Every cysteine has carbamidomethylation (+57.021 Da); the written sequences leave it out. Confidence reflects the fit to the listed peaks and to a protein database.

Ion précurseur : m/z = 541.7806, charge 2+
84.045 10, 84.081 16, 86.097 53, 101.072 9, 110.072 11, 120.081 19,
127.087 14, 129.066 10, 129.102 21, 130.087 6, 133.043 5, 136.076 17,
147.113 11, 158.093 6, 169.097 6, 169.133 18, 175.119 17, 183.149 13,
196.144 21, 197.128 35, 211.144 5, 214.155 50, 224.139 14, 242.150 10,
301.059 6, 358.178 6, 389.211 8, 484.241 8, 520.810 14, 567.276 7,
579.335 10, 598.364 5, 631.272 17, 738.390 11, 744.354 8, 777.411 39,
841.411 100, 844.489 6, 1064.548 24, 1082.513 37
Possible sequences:
* QLPIM[+15.9949]YSSK, 99%
Elemental formula: C48H79N11O15S | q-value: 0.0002 | Protein: 2-oxoisovalerate dehydrogenase subunit alpha (bkdA1, Q9I1M2) | Protein positions: 165-173 | Precursor neutral mass: 1081.547 Da | Stretches of unproven order: Q1-L2, Y6-S8
Fragment assignments: 841.411 y7 | 86.097 imm(L/I) | 214.155 a2 | 777.411 y7-CH4SO | 129.102 y1-H2O | 631.272 y5 | 136.076 imm(Y) | 84.081 imm(K-NH3) | 224.139 b2-H2O | 183.149 int. LP-CO | 147.113 y1 | 242.150 b2 | 84.045 imm(Q-NH3) | 101.072 a1 | 484.241 y4 | 744.354 y6 | 567.276 y5-CH4SO | 130.087 y1-NH3 | 358.178 int. PIM[+15.9949] | 211.144 int. LP

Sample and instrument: Sample from Pseudomonas aeruginosa BWHPSA046. Experimental condition: strain: PAO1; material: total cell lysate; extract: streptavidin enrichment of desthiobiotin-clicked proteins. The proteins were cleaved with trypsin. Note that the instrument was Q Exactive Plus. Fragment m/z values are singly charged equivalents where a charge could be assigned, and as recorded otherwise.